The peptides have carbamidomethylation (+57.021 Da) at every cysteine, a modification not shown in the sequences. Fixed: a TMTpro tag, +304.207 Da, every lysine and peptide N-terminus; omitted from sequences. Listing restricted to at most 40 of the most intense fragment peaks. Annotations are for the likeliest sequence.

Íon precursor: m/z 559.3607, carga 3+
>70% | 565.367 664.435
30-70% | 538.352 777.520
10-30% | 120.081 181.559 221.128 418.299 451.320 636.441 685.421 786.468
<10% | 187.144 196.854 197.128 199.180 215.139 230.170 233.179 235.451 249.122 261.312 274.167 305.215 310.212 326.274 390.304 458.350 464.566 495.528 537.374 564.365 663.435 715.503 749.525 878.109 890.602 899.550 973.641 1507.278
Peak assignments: 664.44: b3, 565.37: b2, 777.52: b4, 538.35: y2, 418.30: b1, 120.08: imm(F), 451.32: y1, 685.42: y3, 636.44: a3, 221.13: internal-TF-28, 786.47: y4, 305.22: tag ion, 749.53: a4, 390.30: a1, 197.13: internal-IT-18, 215.14: internal-IT, 973.64: b6-18, 890.60: b5, 537.37: a2, 899.55: y5, 249.12: internal-TF, 187.14: internal-IT-28
Best candidate: IFVIITFSK
Estimated confidence: confident, 99%
Formula: C70[13C]14H136N12[15N]4O18
Calculated mass: 1675.0570 Da
Measured neutral mass: 1675.060 Da

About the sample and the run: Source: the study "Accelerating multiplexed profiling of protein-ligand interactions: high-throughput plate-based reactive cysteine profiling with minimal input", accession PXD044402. The analysed material came from Homo sapiens. The study develops a plate-based, low-input, 18-plex TMT reactive cysteine profiling platform and uses it to screen electrophile libraries and covalent drugs for cysteine engagement in native human cell proteomes. Compound-treated lysates are labelled with a desthiobiotin iodoacetamide probe, multiplexed with TMT, enriched on streptavidin and analysed by LC-MS/MS. Experimental condition: strain: HEK293T; material: cell lysate; extract: DBIA-labelled cysteine peptides, streptavidin enrichment. Enzyme used for proteolysis: trypsin. Fragmentation was carried out by HCD, with Orbitrap Eclipse as the instrument.